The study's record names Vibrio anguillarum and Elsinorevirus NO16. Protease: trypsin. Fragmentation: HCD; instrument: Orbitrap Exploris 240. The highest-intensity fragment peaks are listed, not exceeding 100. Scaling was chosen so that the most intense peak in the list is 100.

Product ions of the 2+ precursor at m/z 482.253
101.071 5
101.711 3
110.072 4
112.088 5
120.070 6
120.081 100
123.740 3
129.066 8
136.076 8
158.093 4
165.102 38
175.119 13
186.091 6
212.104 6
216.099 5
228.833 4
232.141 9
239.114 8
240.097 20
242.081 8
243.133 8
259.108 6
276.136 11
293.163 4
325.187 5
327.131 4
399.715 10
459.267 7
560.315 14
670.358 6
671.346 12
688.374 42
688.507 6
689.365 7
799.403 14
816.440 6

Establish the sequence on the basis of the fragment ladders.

Precursor m/z = 482.253, charge = 2+, neutral mass = 962.491 Da.

We read the y series from the C-terminus, starting from water plus a proton (19.018):
y1 175.119: +156.101 = R
y2 232.141: +57.022 = G
y4 459.267: +227.126 = possibly A + R, or L/I + N, or Q + V (order not shown)
y5 560.315: +101.048 = T
y6 688.374: +128.059 = Q
y7 816.440: +128.066 = Q
From the last y ion to the whole peptide (MH+): 147.06 = F

Sequence with mass gaps: FQQT[227.126 Da]GR.

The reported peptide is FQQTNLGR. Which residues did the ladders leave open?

227.126 Da is NL, whose residues add up to 227.127.
Total: 962.493 Da calculated, 962.491 Da from the precursor.

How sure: high, 99%
What each peak is:
120.081  imm. F
688.374  y6
560.315  y5
799.403  y7-17
175.119  y1
671.346  y6-17
276.136  b2
399.715  y7-18^2+
232.141  y2
459.267  y4
816.440  y7
259.108  b2-17
670.358  y6-18
112.088  imm. R-17
216.099  internal TN
101.071  imm. Q
158.093  y1-17